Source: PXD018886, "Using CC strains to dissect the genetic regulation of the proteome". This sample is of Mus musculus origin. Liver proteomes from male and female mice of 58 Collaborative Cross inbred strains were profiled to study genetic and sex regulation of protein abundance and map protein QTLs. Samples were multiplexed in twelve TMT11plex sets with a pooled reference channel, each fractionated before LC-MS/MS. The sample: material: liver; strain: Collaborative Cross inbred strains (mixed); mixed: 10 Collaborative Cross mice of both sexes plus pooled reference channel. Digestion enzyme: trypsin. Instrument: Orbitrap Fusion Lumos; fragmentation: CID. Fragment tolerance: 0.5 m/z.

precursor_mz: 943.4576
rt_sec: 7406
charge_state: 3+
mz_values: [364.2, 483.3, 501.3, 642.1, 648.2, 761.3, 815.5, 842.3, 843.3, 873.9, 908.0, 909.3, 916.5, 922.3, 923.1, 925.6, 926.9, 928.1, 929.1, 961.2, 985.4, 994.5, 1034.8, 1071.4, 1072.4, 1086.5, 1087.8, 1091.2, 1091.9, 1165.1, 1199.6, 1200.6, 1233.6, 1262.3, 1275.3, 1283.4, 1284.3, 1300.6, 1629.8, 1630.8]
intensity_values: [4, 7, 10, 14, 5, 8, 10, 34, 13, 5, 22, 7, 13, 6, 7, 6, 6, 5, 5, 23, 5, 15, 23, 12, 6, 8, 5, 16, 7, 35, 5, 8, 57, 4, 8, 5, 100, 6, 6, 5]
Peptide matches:
1) (+229.16)-QAGNNQPFTLDDVQYM(+15.99)IFHTPF | 0.99
Chemical formula: C126[13C]4H187N30[15N]O38S | Share of listed intensity explained: 40% | Backbone bonds with an ion: 11 of 21 | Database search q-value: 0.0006 | Protein: Hydroxymethylglutaryl-CoA synthase, mitochondrial (Hmgcs2, P54869) | Protein's organism: Mus musculus | Specificity: one end was not made by the enzyme | Stretches of unproven order: Q1-A2, G3-Q6, P7-F8, T9-L10, D11-V13, T20-F22
What each peak is: 364.2 -> y3; 501.3 -> y4; 648.2 -> y5; 761.3 -> y6; 1071.4 -> y8; 1199.6 -> y9; 1200.6 -> y20²⁺; 842.3 -> b6; 1086.5 -> b8; 1300.6 -> b10; 1629.8 -> b13; 815.5 -> b13²⁺; 961.2 -> b15²⁺; 1034.8 -> b16²⁺; 1091.2 -> b17²⁺; 483.3 -> y4-H2O; 1275.3 -> b20-NH3²⁺; 843.3 -> b6 M+1; 1072.4 -> y8 M+1; 1630.8 -> b13 M+1